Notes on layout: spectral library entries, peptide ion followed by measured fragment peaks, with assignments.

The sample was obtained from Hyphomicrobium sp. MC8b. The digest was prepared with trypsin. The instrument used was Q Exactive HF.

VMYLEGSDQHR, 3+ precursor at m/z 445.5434
359.03 1.00, 136.08 0.38 (imm(Y)), 175.12 0.37 (y1)
155.12 0.35, 249.16 0.18, 203.12 0.16 (a2)
167.06 0.15, 159.08 0.14, 149.04 0.14
828.36 0.11 (y7), 699.32 0.11 (y6), 341.02 0.11
440.24 0.10 (y3), 267.12 0.09, 102.06 0.09 (imm(E))
131.08 0.09, 129.10 0.08, 201.10 0.08
225.04 0.08, 110.07 0.08 (imm(H)), 775.40 0.06
218.15 0.06, 790.38 0.06, 476.26 0.05
101.07 0.05 (imm(Q)), 343.00 0.05, 104.05 0.05 (imm(M))
604.32 0.05, 110.10 0.05, 187.07 0.05
158.09 0.04 (y1-NH3), 221.13 0.03, 324.99 0.03
603.35 0.03, 129.07 0.03, 147.11 0.03
120.08 0.03, 157.13 0.03, 602.30 0.03
941.45 0.02 (y8), 810.35 0.02 (y7-H2O), 222.09 0.02
215.14 0.02, 295.11 0.02, 274.19 0.02
642.30 0.02 (y5), 240.10 0.02, 555.26 0.02 (y4)
375.18 0.02, 113.07 0.02, 200.14 0.02
112.09 0.02 (imm(R-NH3)), 643.36 0.02, 258.11 0.02
141.07 0.02, 183.11 0.02, 458.26 0.02
788.37 0.02, 223.06 0.02, 231.11 0.02 (b2)
277.15 0.02, 243.13 0.02, 429.09 0.02
405.68 0.02 (y7-H2O++)
Probability: 0.99